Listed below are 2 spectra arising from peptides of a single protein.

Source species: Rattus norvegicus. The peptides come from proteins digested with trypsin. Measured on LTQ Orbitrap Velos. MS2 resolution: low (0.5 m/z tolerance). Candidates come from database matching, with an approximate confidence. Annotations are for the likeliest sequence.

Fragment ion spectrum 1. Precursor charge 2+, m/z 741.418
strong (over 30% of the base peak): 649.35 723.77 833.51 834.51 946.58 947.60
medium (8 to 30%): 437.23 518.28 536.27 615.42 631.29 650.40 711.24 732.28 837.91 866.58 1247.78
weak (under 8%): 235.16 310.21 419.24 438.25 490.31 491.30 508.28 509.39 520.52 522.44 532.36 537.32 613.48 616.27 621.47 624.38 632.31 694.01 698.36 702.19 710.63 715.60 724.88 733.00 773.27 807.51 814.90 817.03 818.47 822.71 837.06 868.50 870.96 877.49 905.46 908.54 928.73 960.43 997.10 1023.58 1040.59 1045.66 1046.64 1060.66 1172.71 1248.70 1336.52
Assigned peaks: y2 310.21, y4 522.44, y7 833.51, y8 946.58, y11 1247.78, y11++ 624.38, b2 235.16, b4 437.23, b5 536.27, b6 649.35, b9 960.43, b11 1172.71, y11-H2O++ 615.42, b4-H2O 419.24, b5-H2O 518.28, b6-H2O 631.29, a5 508.28, precursor-H2O++ 732.28, b4 M+1 438.25, b5 M+1 537.32, b6-H2O M+1 632.31, b6 M+1 650.40, y7 M+1 834.51, y8 M+1 947.60, y11 M+1 1248.70
Putative peptide: FSSDVLPTLLVYK
Conf.: almost certain, 99%
Other possibilities: nothing close

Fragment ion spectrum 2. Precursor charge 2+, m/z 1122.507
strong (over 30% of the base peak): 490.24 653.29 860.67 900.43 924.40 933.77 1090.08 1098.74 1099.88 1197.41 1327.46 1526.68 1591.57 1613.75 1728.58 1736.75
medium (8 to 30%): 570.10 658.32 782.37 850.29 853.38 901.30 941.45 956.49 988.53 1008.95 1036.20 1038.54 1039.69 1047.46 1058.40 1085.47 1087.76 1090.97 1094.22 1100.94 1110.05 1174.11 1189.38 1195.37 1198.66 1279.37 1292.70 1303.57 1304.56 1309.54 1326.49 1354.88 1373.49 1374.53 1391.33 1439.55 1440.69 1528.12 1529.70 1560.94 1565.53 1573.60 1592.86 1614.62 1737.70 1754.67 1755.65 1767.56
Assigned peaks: y4 490.24, y5 653.29, y6 782.37, y7 853.38, y8 924.40, y10 1197.41, y11 1326.49, y12 1439.55, y13 1526.68, y14 1613.75, y17++ 956.49, y19++ 1094.22, b10 1047.46, b15 1591.57, b16 1754.67, y11-NH3 1309.54, b9-H2O 900.43, b11-H2O 1189.38, b12-NH3 1303.57, b13-H2O 1373.49, b15-H2O 1573.60, b16-H2O 1736.75, y14 M+1 1614.62, b16 M+1 1755.65
Putative peptide: GC[Carbamidomethyl]DALNSSLEC[Carbamidomethyl]LAAEYPM[Oxidation]VK
Conf.: almost certain, 99%
Other possibilities: nothing close

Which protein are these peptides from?
Phosducin (Pdc, P20942).

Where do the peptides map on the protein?
GCDALNSSLECLAAEYPMVK (147-166), FSSDVLPTLLVYK (181-193).

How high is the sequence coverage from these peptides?
Of the 246 residues in the protein, the peptides cover 33, or 13%.